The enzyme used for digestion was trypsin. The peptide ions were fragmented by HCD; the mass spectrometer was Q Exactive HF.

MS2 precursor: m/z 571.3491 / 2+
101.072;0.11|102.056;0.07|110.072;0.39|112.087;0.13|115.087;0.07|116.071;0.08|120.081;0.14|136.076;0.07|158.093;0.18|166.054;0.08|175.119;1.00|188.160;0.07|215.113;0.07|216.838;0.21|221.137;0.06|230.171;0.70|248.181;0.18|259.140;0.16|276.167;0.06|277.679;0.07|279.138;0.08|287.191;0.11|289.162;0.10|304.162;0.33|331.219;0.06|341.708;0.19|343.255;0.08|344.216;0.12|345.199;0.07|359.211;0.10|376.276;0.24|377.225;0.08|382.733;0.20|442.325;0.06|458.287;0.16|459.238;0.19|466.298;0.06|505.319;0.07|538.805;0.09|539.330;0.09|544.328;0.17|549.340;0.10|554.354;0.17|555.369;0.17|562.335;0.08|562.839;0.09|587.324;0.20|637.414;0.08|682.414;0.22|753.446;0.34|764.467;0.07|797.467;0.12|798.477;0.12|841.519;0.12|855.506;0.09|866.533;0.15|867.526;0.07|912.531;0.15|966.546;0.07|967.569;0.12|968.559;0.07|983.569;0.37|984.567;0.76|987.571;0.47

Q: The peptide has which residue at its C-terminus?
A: R, that is, arginine.

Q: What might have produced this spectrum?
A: [+229.1629]-GGPLQALTR
Posterior probability: 99%
Other possibilities: none found

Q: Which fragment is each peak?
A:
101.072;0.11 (Q immonium)|102.056;0.07 (none)|110.072;0.39 (none)|112.087;0.13 (R-NH3 immonium)|115.087;0.07 (none)|116.071;0.08 (none)|120.081;0.14 (none)|136.076;0.07 (none)|158.093;0.18 (y1-NH3)|166.054;0.08 (none)|175.119;1.00 (y1)|188.160;0.07 (none)|215.113;0.07 (none)|216.838;0.21 (none)|221.137;0.06 (none)|230.171;0.70 (cleaved tag)|248.181;0.18 (none)|259.140;0.16 (y2-NH3)|276.167;0.06 (y2)|277.679;0.07 (none)|279.138;0.08 (none)|287.191;0.11 (b1)|289.162;0.10 (none)|304.162;0.33 (none)|331.219;0.06 (none)|341.708;0.19 (none)|343.255;0.08 (none)|344.216;0.12 (b2)|345.199;0.07 (none)|359.211;0.10 (none)|376.276;0.24 (none)|377.225;0.08 (none)|382.733;0.20 (none)|442.325;0.06 (none)|458.287;0.16 (none)|459.238;0.19 (none)|466.298;0.06 (none)|505.319;0.07 (none)|538.805;0.09 (none)|539.330;0.09 (none)|544.328;0.17 (none)|549.340;0.10 (none)|554.354;0.17 (b4)|555.369;0.17 (none)|562.335;0.08 (p-H2O^2)|562.839;0.09 (p-NH3^2)|587.324;0.20 (none)|637.414;0.08 (none)|682.414;0.22 (b5)|753.446;0.34 (b6)|764.467;0.07 (none)|797.467;0.12 (none)|798.477;0.12 (y7)|841.519;0.12 (none)|855.506;0.09 (y8)|866.533;0.15 (b7)|867.526;0.07 (none)|912.531;0.15 (none)|966.546;0.07 (none)|967.569;0.12 (b8)|968.559;0.07 (none)|983.569;0.37 (none)|984.567;0.76 (none)|987.571;0.47 (none)

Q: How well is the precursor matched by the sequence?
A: The error is +1.6 ppm, given a calculated m/z of 571.3482.

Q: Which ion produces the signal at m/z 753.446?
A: The peak at m/z 753.446 is assigned to b6, which represents the first 6 residues (GGPLQA), charge 1+.

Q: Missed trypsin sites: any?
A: No.